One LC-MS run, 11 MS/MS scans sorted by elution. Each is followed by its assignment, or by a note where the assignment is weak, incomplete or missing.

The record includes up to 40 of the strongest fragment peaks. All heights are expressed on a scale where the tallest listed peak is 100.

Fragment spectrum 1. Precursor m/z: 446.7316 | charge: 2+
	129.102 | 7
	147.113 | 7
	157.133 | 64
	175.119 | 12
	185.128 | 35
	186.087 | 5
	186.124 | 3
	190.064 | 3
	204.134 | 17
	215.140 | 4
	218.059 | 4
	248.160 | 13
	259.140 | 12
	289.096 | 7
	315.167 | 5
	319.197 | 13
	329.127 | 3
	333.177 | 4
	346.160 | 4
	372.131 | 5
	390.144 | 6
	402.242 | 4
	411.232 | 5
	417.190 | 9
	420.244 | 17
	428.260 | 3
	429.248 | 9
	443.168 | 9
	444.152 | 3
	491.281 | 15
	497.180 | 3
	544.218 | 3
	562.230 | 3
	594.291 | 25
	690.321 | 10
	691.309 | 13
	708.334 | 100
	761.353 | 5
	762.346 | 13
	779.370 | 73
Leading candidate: LANCATATK
Confidence in the match: firm, 99%
Molecular formula: C36H65N11O13S | Theoretical neutral mass: 891.4484 Da | Bonds covered: 8 of 8 | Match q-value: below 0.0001
Peak labels: {"y1": 147.113, "y2": 248.160, "y3": 319.197, "y4": 420.244, "y5": 491.281, "y6": 594.291, "y7": 708.334, "y8": 779.370, "b2": 185.128, "y1-H2O": 129.102, "y7-H2O": 690.321, "y7-NH3": 691.309, "y7-NH3^2": 346.160, "y8-H2O": 761.353, "y8-NH3": 762.346, "a2": 157.133, "int. AN": 186.087, "int. NC-CO": 190.064, "int. NC": 218.059, "int. ANC": 289.096, "int. NCAT": 390.144}

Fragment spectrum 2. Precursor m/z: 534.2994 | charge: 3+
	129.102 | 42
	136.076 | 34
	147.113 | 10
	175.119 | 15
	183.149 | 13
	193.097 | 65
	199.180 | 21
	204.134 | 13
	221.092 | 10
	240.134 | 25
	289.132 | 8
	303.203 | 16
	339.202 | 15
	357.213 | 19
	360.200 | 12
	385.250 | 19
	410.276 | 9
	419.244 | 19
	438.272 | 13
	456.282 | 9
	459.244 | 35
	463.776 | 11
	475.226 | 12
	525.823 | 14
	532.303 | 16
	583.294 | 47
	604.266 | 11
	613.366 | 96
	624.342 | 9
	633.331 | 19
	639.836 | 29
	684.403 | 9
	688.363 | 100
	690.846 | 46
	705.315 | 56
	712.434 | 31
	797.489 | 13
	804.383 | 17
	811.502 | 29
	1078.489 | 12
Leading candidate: KLKAENIVTEDGQR
Confidence in the match: good, 90%
Molecular formula: C67H117N21O24 | Theoretical neutral mass: 1599.8580 Da | Bonds covered: 7 of 13 | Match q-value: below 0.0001
Peak labels: {"y1": 175.119, "y3": 360.200, "y4": 475.226, "y5": 604.266, "y6": 705.315, "y7": 804.383, "y8^2": 459.244, "b6": 684.403, "b7": 797.489}
Probably mixed in: EKVVPGLQAK [z=2] - y1 147.113, b3 357.213, b4 456.282, y6 613.366, y7 712.434, y8 811.502

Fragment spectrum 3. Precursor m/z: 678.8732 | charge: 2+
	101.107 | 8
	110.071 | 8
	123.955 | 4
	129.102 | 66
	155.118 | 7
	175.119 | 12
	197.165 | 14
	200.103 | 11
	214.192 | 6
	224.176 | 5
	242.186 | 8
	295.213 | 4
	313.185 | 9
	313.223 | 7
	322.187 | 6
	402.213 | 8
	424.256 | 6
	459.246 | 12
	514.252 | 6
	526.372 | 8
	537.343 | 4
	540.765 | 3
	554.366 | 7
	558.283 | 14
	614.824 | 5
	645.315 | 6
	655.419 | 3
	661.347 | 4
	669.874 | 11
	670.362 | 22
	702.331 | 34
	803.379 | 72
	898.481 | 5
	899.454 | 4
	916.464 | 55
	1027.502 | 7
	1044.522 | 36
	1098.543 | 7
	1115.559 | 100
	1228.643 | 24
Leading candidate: KIAQLTGGEHFR
Confidence in the match: tentative, 50%
Other possibilities: KIAQITGGEHFR - tentative, 50%
Peak labels (first sequence): {"y1": 175.119, "y2": 322.187, "y3": 459.246, "y5": 645.315, "y6": 702.331, "y7": 803.379, "y8": 916.464, "y9": 1044.522, "y10": 1115.559, "y10^2": 558.283, "y11": 1228.643, "y11^2": 614.824, "b2": 242.186, "b3": 313.223, "b5": 554.366, "b6": 655.419, "y9-NH3": 1027.502, "y9-NH3^2": 514.252, "b2-H2O": 224.176, "b3-H2O": 295.213, "b4-NH3": 424.256, "b5-NH3": 537.343, "a1": 101.107, "a2": 214.192, "a5": 526.372, "parent-H2O^2": 669.874, "parent-NH3^2": 670.362, "int. AQ": 200.103, "int. IAQ": 313.185, "H immonium": 110.071}

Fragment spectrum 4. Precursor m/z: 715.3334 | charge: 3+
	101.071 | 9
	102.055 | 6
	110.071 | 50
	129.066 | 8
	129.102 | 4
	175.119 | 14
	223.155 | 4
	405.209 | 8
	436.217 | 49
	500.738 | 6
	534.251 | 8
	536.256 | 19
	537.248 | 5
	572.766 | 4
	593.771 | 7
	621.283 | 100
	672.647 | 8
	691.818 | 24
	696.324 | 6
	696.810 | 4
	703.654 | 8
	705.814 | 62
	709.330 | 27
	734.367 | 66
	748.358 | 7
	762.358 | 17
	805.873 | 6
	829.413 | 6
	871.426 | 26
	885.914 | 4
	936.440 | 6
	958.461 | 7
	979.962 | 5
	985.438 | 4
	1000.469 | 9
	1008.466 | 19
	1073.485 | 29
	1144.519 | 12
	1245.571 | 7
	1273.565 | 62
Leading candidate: GAGSTGRLEEDAEHISETER
Confidence in the match: firm, 99%
Molecular formula: C85H138N28O37 | Theoretical neutral mass: 2142.9778 Da | Bonds covered: 15 of 19 | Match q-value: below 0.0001
Peak labels: {"y1": 175.119, "y3": 405.209, "y4": 534.251, "y5": 621.283, "y6": 734.367, "y7": 871.426, "y7^2": 436.217, "y8": 1000.469, "y8^2": 500.738, "y9^2": 536.256, "y10^2": 593.771, "y15^2": 885.914, "y16^2": 936.440, "y17^2": 979.962, "y18^2": 1008.466, "y18^3": 672.647, "y19^3": 696.324, "b2": 129.066, "b9": 829.413, "b10": 958.461, "b11": 1073.485, "b11^2": 537.248, "b12": 1144.519, "b12^2": 572.766, "b13": 1273.565, "b14^2": 705.814, "b15^2": 762.358, "b16^2": 805.873, "b19^2": 985.438, "b14-H2O^2": 696.810, "a2": 101.071, "a13": 1245.571, "parent-H2O^3": 709.330, "E immonium": 102.055, "H immonium": 110.071}

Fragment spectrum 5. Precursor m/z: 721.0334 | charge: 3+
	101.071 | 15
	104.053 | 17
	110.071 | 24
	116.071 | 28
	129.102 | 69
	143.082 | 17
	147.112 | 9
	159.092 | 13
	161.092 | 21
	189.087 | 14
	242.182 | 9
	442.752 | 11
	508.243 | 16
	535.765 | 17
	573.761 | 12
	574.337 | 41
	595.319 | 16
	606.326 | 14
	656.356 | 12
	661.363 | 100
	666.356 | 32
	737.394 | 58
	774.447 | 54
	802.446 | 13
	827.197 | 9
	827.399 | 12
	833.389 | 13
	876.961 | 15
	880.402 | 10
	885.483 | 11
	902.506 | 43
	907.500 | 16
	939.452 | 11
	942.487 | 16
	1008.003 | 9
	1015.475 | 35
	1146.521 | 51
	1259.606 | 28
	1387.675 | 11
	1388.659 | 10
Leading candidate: ASQQLRSEDMIQISGTVAAR
Confidence in the match: good, 90%
Molecular formula: C88H153N29O32S | Theoretical neutral mass: 2160.0957 Da | Bonds covered: 5 of 19 | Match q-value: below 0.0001
Peak labels: {"y7": 661.363, "y8": 774.447, "y9": 902.506, "b9": 1015.475, "b9^2": 508.243, "b10": 1146.521, "b10^2": 573.761, "b11": 1259.606, "b12": 1387.675, "y9-NH3": 885.483, "y9-H2O^2": 442.752, "int. AA": 143.082, "Q immonium": 101.071, "M immonium": 104.053}
Probably mixed in: IKVGKVDVDANNGLAATYGVR [z=3] - y5 595.319, y6 666.356, y7 737.394, y9 907.500

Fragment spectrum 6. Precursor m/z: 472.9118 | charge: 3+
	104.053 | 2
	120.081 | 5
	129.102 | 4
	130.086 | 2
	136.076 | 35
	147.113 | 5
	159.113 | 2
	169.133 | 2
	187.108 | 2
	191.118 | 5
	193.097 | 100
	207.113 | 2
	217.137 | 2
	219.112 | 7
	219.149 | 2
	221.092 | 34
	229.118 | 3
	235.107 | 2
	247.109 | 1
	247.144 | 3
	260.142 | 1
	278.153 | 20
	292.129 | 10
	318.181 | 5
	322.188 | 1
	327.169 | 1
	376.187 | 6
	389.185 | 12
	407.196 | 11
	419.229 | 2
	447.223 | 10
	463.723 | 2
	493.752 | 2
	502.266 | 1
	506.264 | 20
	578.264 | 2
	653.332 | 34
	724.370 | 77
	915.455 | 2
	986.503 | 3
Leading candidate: IMSVASAFYKGDK
Confidence in the match: good, 90%
Molecular formula: C64H101N15O19S | Theoretical neutral mass: 1415.7119 Da | Bonds covered: 3 of 12 | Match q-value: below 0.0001
Peak labels: {"y1": 147.113, "y8": 915.455, "y9": 986.503, "y9^2": 493.752, "b5": 502.266, "y1-H2O": 129.102, "y1-NH3": 130.086, "a2": 217.137, "M immonium": 104.053, "F immonium": 120.081, "Y immonium": 136.076}
Probably mixed in: GYAFVEMK [z=2] - b2 221.092, y2 278.153, b3 292.129, y3 407.196, y4 506.264, y5 653.332, y6 724.370

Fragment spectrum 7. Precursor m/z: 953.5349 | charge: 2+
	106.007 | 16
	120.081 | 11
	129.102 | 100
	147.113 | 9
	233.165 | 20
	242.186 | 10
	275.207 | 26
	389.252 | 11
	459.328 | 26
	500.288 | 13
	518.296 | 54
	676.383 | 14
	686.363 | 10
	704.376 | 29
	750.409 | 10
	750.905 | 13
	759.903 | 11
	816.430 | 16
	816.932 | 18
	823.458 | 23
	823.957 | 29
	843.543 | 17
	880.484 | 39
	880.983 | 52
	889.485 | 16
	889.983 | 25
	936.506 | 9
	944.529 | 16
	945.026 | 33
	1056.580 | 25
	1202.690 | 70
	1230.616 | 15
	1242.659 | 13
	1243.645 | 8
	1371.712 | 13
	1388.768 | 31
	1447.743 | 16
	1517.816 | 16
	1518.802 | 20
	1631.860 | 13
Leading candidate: FLKEWPFDRLDALKK
Confidence in the match: firm, 99%
Molecular formula: C92H140N22O22 | Theoretical neutral mass: 1905.0513 Da | Bonds covered: 8 of 14 | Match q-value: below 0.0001
Peak labels: {"y1": 147.113, "y2": 275.207, "y4": 459.328, "y7": 843.543, "y10": 1202.690, "y11": 1388.768, "y12": 1517.816, "y13^2": 823.458, "b3": 389.252, "b4": 518.296, "b5": 704.376, "b11": 1447.743, "b13": 1631.860, "b13^2": 816.430, "b14^2": 880.484, "y1-H2O": 129.102, "y12-H2O^2": 750.409, "y12-NH3^2": 750.905, "b4-H2O": 500.288, "b5-H2O": 686.363, "a2": 233.165, "a5": 676.383, "parent-H2O^2": 944.529, "parent-NH3^2": 945.026, "int. LK": 242.186, "F immonium": 120.081, "b13^2 iso1": 816.932, "y13^2 iso1": 823.957, "b14^2 iso1": 880.983}

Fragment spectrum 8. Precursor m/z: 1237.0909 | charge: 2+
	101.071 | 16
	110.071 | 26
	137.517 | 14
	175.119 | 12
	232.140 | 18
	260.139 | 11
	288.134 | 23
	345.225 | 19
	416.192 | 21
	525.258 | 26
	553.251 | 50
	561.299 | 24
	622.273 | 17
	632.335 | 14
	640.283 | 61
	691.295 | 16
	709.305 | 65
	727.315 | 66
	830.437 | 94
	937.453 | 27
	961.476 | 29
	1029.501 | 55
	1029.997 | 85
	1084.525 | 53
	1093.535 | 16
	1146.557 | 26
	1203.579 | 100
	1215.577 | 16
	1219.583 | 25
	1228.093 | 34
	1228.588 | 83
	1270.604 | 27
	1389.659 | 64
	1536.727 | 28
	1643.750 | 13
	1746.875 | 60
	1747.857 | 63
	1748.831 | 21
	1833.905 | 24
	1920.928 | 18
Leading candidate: TWQHSSPLFWGGQMPTASELGR
Confidence in the match: firm, 99%
Molecular formula: C111H161N31O32S | Theoretical neutral mass: 2472.1645 Da | Bonds covered: 16 of 21 | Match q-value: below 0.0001
Peak labels: {"y1": 175.119, "y2": 232.140, "y3": 345.225, "y5": 561.299, "y6": 632.335, "y8": 830.437, "y9": 961.476, "y11": 1146.557, "y12": 1203.579, "y13": 1389.659, "y14": 1536.727, "y16": 1746.875, "y17": 1833.905, "y18": 1920.928, "y19^2": 1029.501, "y20^2": 1093.535, "b2": 288.134, "b3": 416.192, "b4": 553.251, "b5": 640.283, "b6": 727.315, "b8": 937.453, "b9": 1084.525, "b10": 1270.604, "b14": 1643.750, "b5-H2O": 622.273, "b6-H2O": 709.305, "a2": 260.139, "a4": 525.258, "parent-H2O^2": 1228.093, "Q immonium": 101.071, "H immonium": 110.071, "y19^2 iso1": 1029.997, "parent-H2O^2 iso1": 1228.588}

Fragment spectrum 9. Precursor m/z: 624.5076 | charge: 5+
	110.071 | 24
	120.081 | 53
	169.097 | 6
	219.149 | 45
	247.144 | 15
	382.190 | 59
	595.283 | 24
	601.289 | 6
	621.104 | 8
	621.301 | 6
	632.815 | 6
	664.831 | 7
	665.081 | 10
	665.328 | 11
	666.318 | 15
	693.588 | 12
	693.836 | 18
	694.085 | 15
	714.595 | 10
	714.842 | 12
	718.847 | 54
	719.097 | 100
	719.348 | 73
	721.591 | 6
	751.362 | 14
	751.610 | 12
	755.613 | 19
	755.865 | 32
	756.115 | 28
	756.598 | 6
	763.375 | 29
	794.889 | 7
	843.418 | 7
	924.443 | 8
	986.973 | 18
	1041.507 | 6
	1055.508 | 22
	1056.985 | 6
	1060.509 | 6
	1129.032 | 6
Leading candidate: VFTDELEDLARTQIRDVCNHPAFEGSR
Confidence in the match: tentative, 60%
Peak labels: {"y5": 595.283, "y6": 666.318, "y7": 763.375, "y7^2": 382.190, "y24^3": 924.443, "b2": 247.144, "b13-NH3^2": 751.362, "a2": 219.149, "parent-NH3^5": 621.104, "H immonium": 110.071, "F immonium": 120.081, "parent-NH3^5 iso1": 621.301}

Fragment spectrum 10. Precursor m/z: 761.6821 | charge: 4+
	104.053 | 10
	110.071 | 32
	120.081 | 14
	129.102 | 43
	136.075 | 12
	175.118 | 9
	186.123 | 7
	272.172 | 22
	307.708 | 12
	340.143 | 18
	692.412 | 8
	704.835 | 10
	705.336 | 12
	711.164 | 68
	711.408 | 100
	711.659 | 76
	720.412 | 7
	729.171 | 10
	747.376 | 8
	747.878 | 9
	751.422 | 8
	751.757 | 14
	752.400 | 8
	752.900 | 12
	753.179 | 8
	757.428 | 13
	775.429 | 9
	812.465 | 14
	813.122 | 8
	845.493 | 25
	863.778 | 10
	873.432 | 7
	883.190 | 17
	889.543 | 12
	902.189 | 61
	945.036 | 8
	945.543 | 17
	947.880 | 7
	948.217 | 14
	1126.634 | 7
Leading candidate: MAHGIVARFPGEPLAIVGLLSQGDVIARR
Confidence in the match: good, 90%
Molecular formula: C136H227N41O36S | Theoretical neutral mass: 3042.6913 Da | Bonds covered: 9 of 28 | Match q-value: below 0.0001
Peak labels: {"y1": 175.118, "y5^2": 307.708, "y13^2": 692.412, "y17^2": 889.543, "y23^3": 812.465, "y24^3": 845.493, "y25^3": 883.190, "y26^3": 902.189, "y27^3": 947.880, "y27^4": 711.164, "b3": 340.143, "y18-H2O^2": 945.036, "y18-NH3^2": 945.543, "parent-NH3^4": 757.428, "M immonium": 104.053, "H immonium": 110.071, "F immonium": 120.081, "y27^3 iso1": 948.217}

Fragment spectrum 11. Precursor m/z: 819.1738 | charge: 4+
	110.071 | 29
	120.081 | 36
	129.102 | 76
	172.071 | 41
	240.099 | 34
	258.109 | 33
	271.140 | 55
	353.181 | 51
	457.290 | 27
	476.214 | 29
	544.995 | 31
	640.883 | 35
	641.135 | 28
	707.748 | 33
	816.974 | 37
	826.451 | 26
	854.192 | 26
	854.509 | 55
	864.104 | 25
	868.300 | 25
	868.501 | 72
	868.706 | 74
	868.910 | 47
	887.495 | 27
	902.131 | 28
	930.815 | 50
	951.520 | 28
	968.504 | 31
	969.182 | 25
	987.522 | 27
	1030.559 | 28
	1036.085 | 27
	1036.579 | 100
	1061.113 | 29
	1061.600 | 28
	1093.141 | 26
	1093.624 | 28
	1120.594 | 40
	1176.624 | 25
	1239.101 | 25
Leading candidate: EQLLSLLDIFEHTASDLEETQKSIEKEK
Confidence in the match: tentative, 60%
Peak labels: {"y21^2": 1239.101, "y22^3": 864.104, "y24^3": 930.815, "y25^3": 968.504, "b2": 258.109, "y1-H2O": 129.102, "b2-H2O": 240.099, "b3-H2O": 353.181, "H immonium": 110.071, "F immonium": 120.081}

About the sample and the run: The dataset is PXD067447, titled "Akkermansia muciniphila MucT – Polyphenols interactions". The sample was taken from Akkermansia muciniphila ATCC BAA-835. Experimental condition: strain: MucT (ATCC BAA-835); material: cells; medium: basal medium; treatment: vehicle control; time: 21 h. The digest was prepared with trypsin. Fragmentation: HCD; instrument: Orbitrap Exploris 480.